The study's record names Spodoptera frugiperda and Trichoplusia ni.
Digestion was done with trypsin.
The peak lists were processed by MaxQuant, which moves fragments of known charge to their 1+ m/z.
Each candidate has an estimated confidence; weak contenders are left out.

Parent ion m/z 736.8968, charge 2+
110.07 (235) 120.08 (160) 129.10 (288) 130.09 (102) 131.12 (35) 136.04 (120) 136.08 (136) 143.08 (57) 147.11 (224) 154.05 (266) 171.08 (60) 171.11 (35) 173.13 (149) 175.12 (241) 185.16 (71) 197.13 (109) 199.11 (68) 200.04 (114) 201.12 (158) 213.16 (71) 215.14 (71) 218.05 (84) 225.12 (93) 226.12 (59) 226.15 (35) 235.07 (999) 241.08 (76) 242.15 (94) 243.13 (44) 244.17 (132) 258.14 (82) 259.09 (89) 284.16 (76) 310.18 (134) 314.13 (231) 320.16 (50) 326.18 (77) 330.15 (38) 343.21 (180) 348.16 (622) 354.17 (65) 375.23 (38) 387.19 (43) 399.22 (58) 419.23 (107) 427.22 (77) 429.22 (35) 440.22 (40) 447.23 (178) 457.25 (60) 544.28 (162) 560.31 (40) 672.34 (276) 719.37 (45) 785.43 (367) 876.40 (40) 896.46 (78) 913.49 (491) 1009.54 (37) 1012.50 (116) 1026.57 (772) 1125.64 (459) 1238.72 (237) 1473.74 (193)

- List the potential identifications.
  SM(ox)IVLQLQSNPAR
Reliability: 99%

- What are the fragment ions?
  b2-CH4SO at 171.08; y1 at 175.12; IV-CO internal at 185.16; IV internal at 213.16; b2 at 235.07; LQ internal at 242.15; b3-CH4SO at 284.16; a3 at 320.16; y3-NH3 at 326.18; b3-H2O at 330.15; y3 at 343.21; b3 at 348.16; a4 at 419.23; b4-H2O at 429.22; y4-NH3 at 440.22; b4 at 447.23; y4 at 457.25; y5 at 544.28; b5 at 560.31; y6 at 672.34; y7 at 785.43; y8-NH3 at 896.46; y8 at 913.49; y9-NH3 at 1009.54; y9 at 1026.57; y10 at 1125.64; y11 at 1238.72

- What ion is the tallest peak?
  The peak at m/z 235.07 comes from b2, that is, the first 2 residues (SM), charge 1+.

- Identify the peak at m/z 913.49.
  The peak at m/z 913.49 is y8: the last 8 residues (QLQSNPAR), charge 1+.

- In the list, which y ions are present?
  y1, y3, y4, y5, y6, y7, y8, y9, y10 and y11.

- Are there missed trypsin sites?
  Missed sites: 0.